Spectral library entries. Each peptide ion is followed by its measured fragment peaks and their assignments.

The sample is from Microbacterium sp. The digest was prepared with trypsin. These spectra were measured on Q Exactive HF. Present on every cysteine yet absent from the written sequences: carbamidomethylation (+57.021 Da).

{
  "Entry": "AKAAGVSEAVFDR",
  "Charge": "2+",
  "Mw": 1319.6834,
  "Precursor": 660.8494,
  "mass": [110.071, 129.102, 155.118, 175.119, 200.139, 228.134, 253.166, 271.176, 299.172, 302.530, 342.209, 607.323, 736.368, 823.392, 979.479, 1050.522, 1121.559],
  "intensity": [8, 100, 6, 20, 25, 8, 6, 17, 19, 5, 5, 7, 6, 30, 26, 23, 49],
  "ion": ["", "", "", "y1", "b2", "int AGV", "b3-H2O", "b3", "int AAGV", "", "b4", "y5", "y6", "y7", "y9", "y10", "y11"]
}
Match confidence: 99%

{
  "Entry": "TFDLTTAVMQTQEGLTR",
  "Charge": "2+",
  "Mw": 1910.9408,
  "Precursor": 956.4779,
  "mass": [175.120, 185.092, 201.123, 221.129, 229.118, 249.124, 256.130, 263.102, 272.169, 276.167, 312.154, 330.166, 346.140, 364.150, 446.272, 449.235, 459.223, 465.196, 477.236, 542.262, 560.271, 575.315, 643.309, 703.373, 714.347, 732.355, 750.366, 804.420, 813.413, 831.425, 915.452, 932.479, 1063.522, 1162.589, 1233.626, 1334.673, 1399.697, 1435.722, 1548.806, 1663.842],
  "intensity": [12, 7, 6, 41, 7, 19, 6, 6, 8, 10, 3, 7, 3, 72, 23, 6, 5, 3, 8, 3, 9, 12, 6, 8, 13, 12, 3, 33, 3, 3, 7, 36, 100, 75, 48, 60, 3, 45, 7, 12],
  "ion": ["y1", "", "int DL-CO", "a2", "int DL", "b2", "", "int FD", "", "y2", "int DLT-H2O", "int DLT", "b3-H2O", "b3", "y4", "", "b4-H2O", "", "b4", "", "b5-H2O", "y5", "", "y6", "", "b7-H2O", "b7", "y7", "", "b8-H2O", "y8-NH3", "y8", "y9", "y10", "y11", "y12", "", "y13", "y14", "y15"]
}
Match confidence: 99%